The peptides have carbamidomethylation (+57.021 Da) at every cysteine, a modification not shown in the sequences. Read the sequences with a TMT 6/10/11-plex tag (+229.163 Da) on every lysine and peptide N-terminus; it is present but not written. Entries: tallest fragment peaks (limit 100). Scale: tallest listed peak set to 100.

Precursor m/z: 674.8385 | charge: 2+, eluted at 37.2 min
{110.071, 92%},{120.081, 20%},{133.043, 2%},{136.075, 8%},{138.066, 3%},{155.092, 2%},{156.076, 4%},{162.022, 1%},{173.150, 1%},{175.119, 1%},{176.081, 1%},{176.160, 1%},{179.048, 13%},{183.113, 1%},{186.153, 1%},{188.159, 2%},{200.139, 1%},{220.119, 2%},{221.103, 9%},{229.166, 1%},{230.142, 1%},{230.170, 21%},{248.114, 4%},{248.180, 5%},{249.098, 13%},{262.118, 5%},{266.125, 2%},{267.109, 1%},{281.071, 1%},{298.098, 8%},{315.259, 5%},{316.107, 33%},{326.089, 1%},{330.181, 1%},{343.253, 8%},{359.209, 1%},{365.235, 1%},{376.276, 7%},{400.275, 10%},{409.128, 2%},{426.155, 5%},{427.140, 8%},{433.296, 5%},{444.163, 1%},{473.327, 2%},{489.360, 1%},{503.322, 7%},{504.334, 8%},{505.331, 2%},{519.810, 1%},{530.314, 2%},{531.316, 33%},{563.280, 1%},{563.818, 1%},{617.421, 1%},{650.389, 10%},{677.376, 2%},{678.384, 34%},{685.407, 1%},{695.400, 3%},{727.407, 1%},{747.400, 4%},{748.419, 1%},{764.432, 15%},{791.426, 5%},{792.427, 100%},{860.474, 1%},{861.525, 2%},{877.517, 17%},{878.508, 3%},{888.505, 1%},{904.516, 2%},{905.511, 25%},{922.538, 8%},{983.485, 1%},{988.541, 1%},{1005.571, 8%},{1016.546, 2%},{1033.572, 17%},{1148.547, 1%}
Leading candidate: LGMFNIQHC [confident]
Modified residues: only the fixed ones; Formula: C56[13C]4H94N15[15N]O15S2; Monoisotopic mass: 1347.6631 Da; Mass error: -0.4 ppm; Matched intensity: 78%; Taxon: Homo sapiens; Specificity: one end was not made by the enzyme
Matched peaks: 179.05 -> y1+, 316.11 -> y2+, 444.16 -> y3+, 343.25 -> b1+, 400.28 -> b2+, 531.32 -> b3+, 678.38 -> b4+, 792.43 -> b5+, 905.51 -> b6+, 1033.57 -> b7+, 298.10 -> y2-H2O+, 426.16 -> y3-H2O+, 427.14 -> y3-NH3+, 1016.55 -> b7-NH3+, 315.26 -> a1+, 503.32 -> a3+, 650.39 -> a4+, 764.43 -> a5+, 877.52 -> a6+, 1005.57 -> a7+, 262.12 -> internal-FN, 266.13 -> internal-QH, 110.07 -> imm. H, 120.08 -> imm. F, 133.04 -> imm. C(cam), 230.17 -> whole tag

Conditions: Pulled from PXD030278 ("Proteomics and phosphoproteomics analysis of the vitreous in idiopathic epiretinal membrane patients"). The biological source of the sample is Homo sapiens. Conditions of this sample: material: vitreous humor. Proteins were digested with trypsin. Fragment spectra were generated by HCD and measured on Orbitrap Exploris 480.